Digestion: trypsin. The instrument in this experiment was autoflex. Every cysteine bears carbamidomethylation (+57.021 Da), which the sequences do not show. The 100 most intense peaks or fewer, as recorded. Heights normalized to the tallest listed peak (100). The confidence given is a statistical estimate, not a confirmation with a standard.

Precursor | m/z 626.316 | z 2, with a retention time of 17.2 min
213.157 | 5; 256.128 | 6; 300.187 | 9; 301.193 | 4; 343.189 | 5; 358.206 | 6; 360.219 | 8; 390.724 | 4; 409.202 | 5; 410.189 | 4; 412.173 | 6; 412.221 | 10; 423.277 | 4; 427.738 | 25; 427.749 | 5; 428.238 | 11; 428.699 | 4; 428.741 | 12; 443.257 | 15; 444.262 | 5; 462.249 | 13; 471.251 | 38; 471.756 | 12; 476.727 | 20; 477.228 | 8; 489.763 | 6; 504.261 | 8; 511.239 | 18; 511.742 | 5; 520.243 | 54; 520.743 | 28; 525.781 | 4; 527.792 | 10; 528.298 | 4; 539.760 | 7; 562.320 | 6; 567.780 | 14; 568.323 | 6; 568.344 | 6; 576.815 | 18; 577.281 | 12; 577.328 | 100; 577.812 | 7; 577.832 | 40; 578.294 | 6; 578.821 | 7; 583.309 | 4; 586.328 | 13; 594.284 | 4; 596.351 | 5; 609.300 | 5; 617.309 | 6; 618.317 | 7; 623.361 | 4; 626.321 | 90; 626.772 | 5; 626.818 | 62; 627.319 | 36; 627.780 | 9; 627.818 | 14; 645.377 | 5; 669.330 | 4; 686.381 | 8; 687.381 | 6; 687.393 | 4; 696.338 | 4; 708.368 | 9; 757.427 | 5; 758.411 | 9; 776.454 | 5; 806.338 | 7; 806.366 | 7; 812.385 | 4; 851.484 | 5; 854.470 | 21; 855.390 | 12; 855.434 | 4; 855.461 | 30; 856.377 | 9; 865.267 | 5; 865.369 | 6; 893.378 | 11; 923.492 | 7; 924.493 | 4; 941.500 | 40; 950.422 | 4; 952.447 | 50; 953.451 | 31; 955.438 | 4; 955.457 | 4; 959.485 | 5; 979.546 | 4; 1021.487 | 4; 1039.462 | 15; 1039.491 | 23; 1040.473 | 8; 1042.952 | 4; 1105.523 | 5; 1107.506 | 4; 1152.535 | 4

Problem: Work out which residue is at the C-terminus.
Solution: The residue is lysine (K).

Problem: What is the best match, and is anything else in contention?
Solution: VLSPADKT(ph)NVK (near certain)

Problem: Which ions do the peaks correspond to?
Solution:
- 213.157: b2
- 256.128: int SPA
- 300.187: b3
- 301.193: b3 isotope
- 343.189: y3-NH3
- 360.219: y3
- 412.221: int PADK
- 427.738: y8-H3PO4 2+
- 428.238: y8-H3PO4 2+ isotope
- 428.741: y8-H3PO4 2+ 2nd isotope
- 443.257: y4-H3PO4
- 444.262: y4-H3PO4 isotope
- 471.251: y9-H3PO4 2+
- 471.756: y9-H3PO4 2+ isotope
- 476.727: y8 2+
- 477.228: y8 2+ isotope
- 511.239: y9-H2O 2+
- 511.742: y9-H2O 2+ isotope
- 520.243: y9 2+
- 520.743: y9 2+ isotope
- 527.792: y10-H3PO4 2+
- 528.298: y10-H3PO4 2+ isotope
- 567.780: y10-H2O 2+
- 577.328: precursor-H3PO4 2+
- 577.832: precursor-H3PO4 2+ isotope
- 583.309: b6
- 617.309: precursor-H2O 2+
- 626.321: precursor 2+
- 626.818: precursor 2+ isotope
- 627.319: precursor 2+ 2nd isotope
- 627.818: precursor 2+ 3rd isotope
- 669.330: y5
- 686.381: y6-H3PO4
- 687.381: y6-H3PO4 isotope
- 757.427: y7-H3PO4
- 854.470: y8-H3PO4
- 855.390: y7
- 941.500: y9-H3PO4
- 952.447: y8
- 953.451: y8 isotope
- 1021.487: y9-H2O
- 1039.491: y9
- 1105.523: b10